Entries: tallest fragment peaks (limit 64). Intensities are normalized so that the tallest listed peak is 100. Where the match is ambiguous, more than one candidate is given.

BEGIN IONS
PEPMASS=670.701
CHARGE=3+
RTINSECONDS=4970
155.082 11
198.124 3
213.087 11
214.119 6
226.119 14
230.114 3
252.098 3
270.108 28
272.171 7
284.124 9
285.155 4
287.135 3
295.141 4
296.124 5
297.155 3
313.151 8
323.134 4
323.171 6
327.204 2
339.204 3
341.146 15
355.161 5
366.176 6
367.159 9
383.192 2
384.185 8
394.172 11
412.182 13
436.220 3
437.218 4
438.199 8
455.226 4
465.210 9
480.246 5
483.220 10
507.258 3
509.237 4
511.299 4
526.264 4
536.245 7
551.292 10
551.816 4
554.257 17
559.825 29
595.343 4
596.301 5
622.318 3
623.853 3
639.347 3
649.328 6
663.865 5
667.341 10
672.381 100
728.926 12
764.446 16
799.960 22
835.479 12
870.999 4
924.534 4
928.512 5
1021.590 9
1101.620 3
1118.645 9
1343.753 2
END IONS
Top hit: GPDAAAALPGAPPPGQTLRPR
How sure: 0.99
Modifications: none
Elemental formula: C88H144N28O26
Monoisotopic mass: 2009.0807 Da
Share of listed intensity explained: 86%
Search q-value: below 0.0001
Taxon: Leishmania tarentolae
Residues whose order the peaks leave open: G1-P2, P14-R19, P20-R21
Matched peaks: b2 (155.08); int(PD) (213.09); int(AAA) (214.12); int(PGA) (226.12); int(QT) (230.11); b3-H2O (252.10); b3 (270.11); y2 (272.17); int(PDA) (284.12); int(AAAA) (285.16); int(GQT) (287.14); a4 (313.15); b4-H2O (323.13); int(PGAP) (323.17); int(AAAL) (327.20); int(ALPG) (339.20); b4 (341.15); int(PDAA) (355.16); a5 (384.19); b5-H2O (394.17); b5 (412.18); a6 (455.23); b6-H2O (465.21); b6 (483.22); y9²⁺ (511.30); a7 (526.26); b7-H2O (536.25); b7 (554.26); y10²⁺ (559.83); y11²⁺ (595.34); y12²⁺ (623.85); a8 (639.35); b8-H2O (649.33); y13-NH3²⁺ (663.87); b8 (667.34); y13²⁺ (672.38); y14²⁺ (728.93); y15²⁺ (764.45); y16²⁺ (799.96); y17²⁺ (835.48); y18²⁺ (871.00); y8 (924.53); y19²⁺ (928.51); y9 (1021.59); y10-NH3 (1101.62); y10 (1118.65); y13 (1343.75)

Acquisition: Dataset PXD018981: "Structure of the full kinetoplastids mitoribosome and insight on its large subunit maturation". The study's record names Leishmania tarentolae and Trypanosoma cruzi cruzi. Proteins were subjected to digestion with trypsin. The spectra were recorded on Q Exactive.